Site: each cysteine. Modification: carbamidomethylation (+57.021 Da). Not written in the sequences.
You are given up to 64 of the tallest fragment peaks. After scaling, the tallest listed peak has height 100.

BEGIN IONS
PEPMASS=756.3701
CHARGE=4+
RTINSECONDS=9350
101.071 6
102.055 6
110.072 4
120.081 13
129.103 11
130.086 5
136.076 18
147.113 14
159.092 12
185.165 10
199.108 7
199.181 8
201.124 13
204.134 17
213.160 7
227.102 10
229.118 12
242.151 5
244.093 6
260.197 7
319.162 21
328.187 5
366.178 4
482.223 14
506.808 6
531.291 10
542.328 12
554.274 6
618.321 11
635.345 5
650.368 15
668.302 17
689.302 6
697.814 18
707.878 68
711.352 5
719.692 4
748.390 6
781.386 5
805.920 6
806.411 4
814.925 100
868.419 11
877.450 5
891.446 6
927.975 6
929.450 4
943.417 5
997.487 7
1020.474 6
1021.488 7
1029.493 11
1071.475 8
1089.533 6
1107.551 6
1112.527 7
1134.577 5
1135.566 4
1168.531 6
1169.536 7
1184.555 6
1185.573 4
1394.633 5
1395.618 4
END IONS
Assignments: 147.113 (y(1)), 204.134 (y(2)), 319.162 (y(3)), 482.223 (y(4)), 668.302 (y(5)), 781.386 (y(6)), 868.419 (y(7)), 1168.531 (y(10)), 1394.633 (y(12)), 697.814 (y(12)^2), 1169.536 (y(21)^2), 506.808 (b(8)^2), 542.328 (b(9)^2), 650.368 (b(11)^2), 707.878 (b(12)^2), 814.925 (b(14)^2), 927.975 (b(16)^2), 129.103 (y(1)-18), 130.086 (y(1)-17), 689.302 (y(12)-17^2), 805.920 (b(14)-18^2), 806.411 (b(14)-17^2), 1112.527 (b(20)-18^2), 185.165 (LV-28 internal), 199.108 (PE-28 internal), 201.124 (SI internal), 213.160 (LV internal), 227.102 (PE internal), 244.093 (NE internal), 102.055 (imm(E)), 136.076 (imm(Y)), 159.092 (imm(W))
Interpretation: RRLVCLTLATDDVDPEGNESIWYN[+0.9840]GK - 0.99
Mods: deamidation on N24
Monoisotopic mass: 3021.4502 Da
Explained intensity: 70%
Bond coverage: 14 of 25
From protein: Dimethylglycine dehydrogenase, mitochondrial (DMGDH, Q9UI17)
Protein's organism: Homo sapiens
Observed mass: 3021.451 Da

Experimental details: Sample organism: Homo sapiens. The sample: method: Q Exactive, LC-MS/MS. The digestion used trypsin. Peptides were fragmented with HCD.